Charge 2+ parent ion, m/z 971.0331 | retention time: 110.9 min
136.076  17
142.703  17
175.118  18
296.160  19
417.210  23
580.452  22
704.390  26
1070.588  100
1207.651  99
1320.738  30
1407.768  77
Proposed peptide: AVYTVSLHGEQLNLQLR
Chance of being right: 0.90
Bonds covered: 5 of 16 | Neutral mass: 1940.052 Da | Residues whose order the peaks leave open: A1-V5, G9-L16
Labelled peaks:
- 136.076: immonium Y
- 175.118: y1
- 417.210: b4-H2O
- 704.390: y12^2+
- 1070.588: y9
- 1207.651: y10
- 1320.738: y11
- 1407.768: y12

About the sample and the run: Sample origin: Chlamydomonas reinhardtii. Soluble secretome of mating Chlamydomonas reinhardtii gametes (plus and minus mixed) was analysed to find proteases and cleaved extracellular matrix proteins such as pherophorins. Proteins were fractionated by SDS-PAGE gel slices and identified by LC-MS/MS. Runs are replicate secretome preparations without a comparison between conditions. Sample details: material: soluble secretome of mating gametes; extract: SDS-PAGE gel slice, tryptic digest. The protease used was trypsin. Measurements were performed with Orbitrap Fusion as the instrument.